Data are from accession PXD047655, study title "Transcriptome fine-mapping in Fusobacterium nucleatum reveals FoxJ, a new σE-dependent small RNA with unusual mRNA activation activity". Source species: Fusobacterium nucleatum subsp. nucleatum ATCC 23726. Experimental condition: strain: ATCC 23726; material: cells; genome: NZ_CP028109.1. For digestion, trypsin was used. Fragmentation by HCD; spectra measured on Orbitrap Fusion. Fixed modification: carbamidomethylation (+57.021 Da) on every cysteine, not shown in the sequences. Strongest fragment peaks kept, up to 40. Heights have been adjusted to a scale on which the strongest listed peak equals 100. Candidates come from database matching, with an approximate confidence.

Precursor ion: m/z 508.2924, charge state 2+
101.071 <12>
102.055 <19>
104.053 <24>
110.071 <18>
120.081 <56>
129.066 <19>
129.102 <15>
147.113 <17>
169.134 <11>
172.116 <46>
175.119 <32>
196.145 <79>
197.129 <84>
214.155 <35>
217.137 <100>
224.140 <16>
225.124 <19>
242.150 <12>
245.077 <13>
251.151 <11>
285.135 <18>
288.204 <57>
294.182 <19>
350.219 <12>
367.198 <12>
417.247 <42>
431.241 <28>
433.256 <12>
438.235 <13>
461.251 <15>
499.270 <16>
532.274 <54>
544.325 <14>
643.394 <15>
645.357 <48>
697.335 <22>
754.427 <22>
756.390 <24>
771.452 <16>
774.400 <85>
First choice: MIQVLHFK 0.99
PTMs: none; Elemental formula: C48H78N12O10S; Mass error: +1.8 ppm; Share of listed intensity explained: 31%; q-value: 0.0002; Taxon: Fusobacterium nucleatum
Peaks accounted for:
101.07 → imm Q
104.05 → imm M
110.07 → imm H
120.08 → imm F
129.10 → y1-H2O
147.11 → y1
217.14 → a2
294.18 → y2
350.22 → int. VLH
431.24 → y3
544.33 → y4
643.39 → y5
754.43 → y6-NH3
771.45 → y6
Apparently also in the isolation window: QIELDELR, 2+, precursor 508.27. Ions: y1 175.12, b2 242.15, y2 288.20, y3 417.25, y4 532.27, y5 645.36, y6 774.40